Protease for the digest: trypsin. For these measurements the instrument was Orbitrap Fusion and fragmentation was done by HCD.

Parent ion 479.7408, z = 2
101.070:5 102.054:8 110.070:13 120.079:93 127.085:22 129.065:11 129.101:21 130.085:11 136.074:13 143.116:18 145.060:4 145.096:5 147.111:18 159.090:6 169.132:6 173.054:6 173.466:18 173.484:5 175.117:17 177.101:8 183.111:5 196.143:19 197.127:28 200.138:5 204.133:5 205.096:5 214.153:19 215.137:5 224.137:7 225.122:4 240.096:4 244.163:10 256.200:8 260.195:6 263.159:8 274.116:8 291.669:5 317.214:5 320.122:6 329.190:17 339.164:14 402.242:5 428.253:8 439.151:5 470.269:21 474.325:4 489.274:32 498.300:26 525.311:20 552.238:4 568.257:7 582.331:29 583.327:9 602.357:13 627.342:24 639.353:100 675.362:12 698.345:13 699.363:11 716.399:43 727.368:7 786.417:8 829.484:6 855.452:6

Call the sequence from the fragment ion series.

The precursor ion (m/z 479.7408, charge 2+) has a neutral mass of 957.467 Da.

y ladder (C-terminus first), start = water + proton (19.018):
y1 175.117: +156.099 = R
y3 329.190: +154.073 = perhaps G + P (order unknown)
y4 428.253: +99.063 = V
y5 525.311: +97.058 = P
y6 582.331: +57.020 = G
y7 639.353: +57.022 = G
y8 786.417: +147.064 = F
Taking the last y ion from MH+ leaves 172.06 = perhaps D + G (order unknown)

b series, N-terminal residue first, counted from a proton (1.007):
b2 173.054: +172.047 = perhaps D + G (order unknown)
b3 320.122: +147.068 = F

So far the sequence reads [172.047 Da]FGGPV[154.073 Da]R, with masses in place of the unread parts.

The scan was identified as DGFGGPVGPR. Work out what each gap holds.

DG accounts for the 172.047 gap (calc. 172.048).
GP accounts for the 154.073 gap (calc. 154.074).
Peptide mass: 957.467 Da (calculated).

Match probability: 99%
Explained peaks: {"639.35": "y7", "120.08": "imm F", "582.33": "y6", "525.31": "y5", "175.12": "y1", "329.19": "y3", "786.42": "y8", "263.16": "y5 2+", "428.25": "y4", "173.05": "b2", "320.12": "b3", "291.67": "y6 2+", "145.06": "a2"}
Another precursor seems to contribute: QINLSNIR (2+, m/z 479.28): y3 402.24, y4 489.27, y5 602.36, y6 716.40, y7 829.48